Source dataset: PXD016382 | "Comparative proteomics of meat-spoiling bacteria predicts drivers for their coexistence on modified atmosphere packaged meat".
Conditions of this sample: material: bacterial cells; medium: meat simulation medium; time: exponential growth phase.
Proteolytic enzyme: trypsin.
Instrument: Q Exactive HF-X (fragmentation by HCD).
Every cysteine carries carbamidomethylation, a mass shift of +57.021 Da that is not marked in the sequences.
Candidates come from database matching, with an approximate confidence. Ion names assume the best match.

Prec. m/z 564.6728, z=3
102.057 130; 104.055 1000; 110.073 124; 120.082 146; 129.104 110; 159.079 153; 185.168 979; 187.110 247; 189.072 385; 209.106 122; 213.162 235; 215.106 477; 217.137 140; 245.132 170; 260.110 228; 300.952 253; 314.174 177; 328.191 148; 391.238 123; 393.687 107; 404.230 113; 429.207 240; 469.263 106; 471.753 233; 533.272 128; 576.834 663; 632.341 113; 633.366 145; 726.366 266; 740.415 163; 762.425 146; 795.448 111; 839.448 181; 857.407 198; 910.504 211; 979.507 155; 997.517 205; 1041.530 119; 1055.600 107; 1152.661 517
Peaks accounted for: y3 +PFK (391.238), y6 +EKF (795.448), y8 +FL (1055.600), y9 +P (1152.661), y9++ (576.834), y12++ +DVL (740.415), b2 +IV (213.162), b3 +D (328.191), y1-H2O (129.104), a2 (185.168), int. VDV (314.174), int. PFLEKF (762.425), Imm-E (102.057), Imm-F (120.082)
Potential peptides:
#1 IVDVLPFLEKFPFK - high
Formula: C86H130N16O19
Precursor mass error: +15.8 ppm
Bonds covered: 6 of 13
Order not fixed by the main ion series: I1-V2, V4-L5, F7-L8, E9-F11, P12-K14